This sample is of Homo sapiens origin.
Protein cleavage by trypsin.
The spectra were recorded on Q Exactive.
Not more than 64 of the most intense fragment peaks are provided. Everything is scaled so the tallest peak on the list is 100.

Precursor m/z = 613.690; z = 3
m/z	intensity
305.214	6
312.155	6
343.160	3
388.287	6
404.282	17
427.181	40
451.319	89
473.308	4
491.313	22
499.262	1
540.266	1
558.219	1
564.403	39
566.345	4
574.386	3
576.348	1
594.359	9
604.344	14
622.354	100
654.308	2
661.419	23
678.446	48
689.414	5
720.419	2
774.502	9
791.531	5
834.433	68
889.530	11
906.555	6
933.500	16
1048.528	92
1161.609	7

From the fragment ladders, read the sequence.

Precursor (3+) at m/z 613.690: neutral mass 1838.048 Da.

y ladder from the C-terminus, baseline water + proton = 19.018:
y1 451.319: +432.301 = K(+304.21)
y2 564.403: +113.084 = L/I
y3 678.446: +114.043 = N
y4 791.531: +113.085 = L/I
y5 906.555: +115.024 = D
Remainder from the last y ion to MH+: 932.50 = an unread stretch

Take a proton (1.007) as the start and read the b series from the N-terminus:
b1 404.282: +403.275 = V with the terminal +304.21
b2 491.313: +87.031 = S
b3 622.354: +131.041 = M
b5 834.433: +212.079 = a gap that may be D + P (this step gives no order)
b6 933.500: +99.067 = V
b7 1048.528: +115.028 = D
b8 1161.609: +113.081 = L/I
The last b ion falls 659.44 short of MH+ minus water, which corresponds to an unread stretch

Partial sequence: (+304.21)-VSM[212.079]VDLNLK(+304.21). Any L could be I.

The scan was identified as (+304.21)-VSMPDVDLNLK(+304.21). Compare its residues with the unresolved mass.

- PD: calculated 212.080, observed 212.079
Peptide mass: 1838.047 Da (calculated).

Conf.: 0.99
Explained peaks: whole tag (305.214), internal-PDV (312.155), internal-DLN (343.160), b_1 (404.282), internal-PDVD (427.181), y_1 (451.319), b_2-H2O (473.308), b_2 (491.313), internal-PDVDL (540.266), y_2 (564.403), a_3 (594.359), b_3-H2O (604.344), b_3 (622.354), internal-PDVDLN (654.308), y_3-NH3 (661.419), y_3 (678.446), y_4-NH3 (774.502), y_4 (791.531), b_5 (834.433), y_5-NH3 (889.530), y_5 (906.555), b_6 (933.500), b_7 (1048.528), b_8 (1161.609)